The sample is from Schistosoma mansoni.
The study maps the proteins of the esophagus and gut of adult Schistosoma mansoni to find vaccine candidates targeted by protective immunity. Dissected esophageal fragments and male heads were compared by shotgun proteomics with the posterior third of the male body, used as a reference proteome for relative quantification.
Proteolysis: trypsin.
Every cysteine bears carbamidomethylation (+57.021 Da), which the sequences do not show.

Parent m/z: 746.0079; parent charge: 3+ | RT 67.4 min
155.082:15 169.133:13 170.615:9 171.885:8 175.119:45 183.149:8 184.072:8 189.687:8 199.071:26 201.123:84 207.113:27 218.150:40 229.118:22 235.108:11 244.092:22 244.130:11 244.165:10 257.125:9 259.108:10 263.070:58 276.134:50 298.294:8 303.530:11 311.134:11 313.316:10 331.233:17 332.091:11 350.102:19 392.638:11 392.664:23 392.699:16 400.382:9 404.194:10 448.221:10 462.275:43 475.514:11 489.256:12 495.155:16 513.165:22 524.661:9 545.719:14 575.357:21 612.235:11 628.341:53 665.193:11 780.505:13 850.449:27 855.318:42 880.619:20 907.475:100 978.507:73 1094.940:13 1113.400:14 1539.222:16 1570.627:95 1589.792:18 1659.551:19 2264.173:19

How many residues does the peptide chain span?
Peptide length = 20 residues.

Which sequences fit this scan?
M(ox)DSYVDQFQQAGGSMIMLAK [0.99]

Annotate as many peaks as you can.
y2 218.150 | y3 331.233 | y4 462.275 | y5 575.357 | y8 850.449 | y9 907.475 | y10 978.507 | b2 263.070 | b3 350.102 | b4 513.165 | b5 612.235 | b7 855.318 | y2-NH3 201.123 | b2-CH4SO 199.071 | b3-H2O 332.091 | b4-H2O 495.155 | internal DQ 244.092 | internal QQ 257.125 | internal QF 276.134 | internal QFQ 404.194 | internal MIML 489.256

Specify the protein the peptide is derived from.
fumarate hydratase (G4VB23), residues 473 to 492; it is shared, with other genes numbering 1.

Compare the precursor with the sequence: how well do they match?
Referenced to the computed m/z of 746.0076, the error is +0.4 ppm.

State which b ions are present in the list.
b2, b3, b4, b5 and b7.

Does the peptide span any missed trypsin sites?
There are none.